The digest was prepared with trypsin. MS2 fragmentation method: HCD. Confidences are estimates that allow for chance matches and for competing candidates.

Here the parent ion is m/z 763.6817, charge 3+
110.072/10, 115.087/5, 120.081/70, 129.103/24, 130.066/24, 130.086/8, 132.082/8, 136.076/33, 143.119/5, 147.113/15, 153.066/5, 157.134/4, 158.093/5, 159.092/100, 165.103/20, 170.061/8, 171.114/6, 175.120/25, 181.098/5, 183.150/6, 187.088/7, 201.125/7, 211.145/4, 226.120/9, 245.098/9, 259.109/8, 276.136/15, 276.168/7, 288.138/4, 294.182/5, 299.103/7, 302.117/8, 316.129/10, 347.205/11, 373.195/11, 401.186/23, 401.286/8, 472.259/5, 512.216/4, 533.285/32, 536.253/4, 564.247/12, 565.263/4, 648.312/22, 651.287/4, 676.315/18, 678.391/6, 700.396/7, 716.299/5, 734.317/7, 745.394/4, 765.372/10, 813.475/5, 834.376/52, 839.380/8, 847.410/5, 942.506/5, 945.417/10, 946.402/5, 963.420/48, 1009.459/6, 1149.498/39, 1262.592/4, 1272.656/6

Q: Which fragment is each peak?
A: y1 (175.120), y2 (276.168), y3 (347.205), y4 (533.285), y5 (648.312), y7 (834.376), y8 (963.420), y9 (1149.498), y10 (1262.592), b2 (276.136), b6 (676.315), b7 (839.380), y1-NH3 (158.093), y3-H2O(2+) (165.103), y8-H2O (945.417), y8-NH3 (946.402), b2-NH3 (259.109), internal QP (226.120), internal PM(ox) (245.098), internal WE-CO (288.138), internal DW (302.117), internal WE (316.129), internal PM(ox)GV (401.186), internal PM(ox)GVY (564.247), internal PM(ox)GVYS (651.287), immonium F (120.081), immonium Y (136.076), immonium W (159.092)

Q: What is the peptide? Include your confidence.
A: FQPM(ox)GVYSTLWEADDWATR
Estimated confidence: very strong, 99%

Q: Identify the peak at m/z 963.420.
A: m/z 963.420 = y8; the last 8 residues (EADDWATR), charge 1+.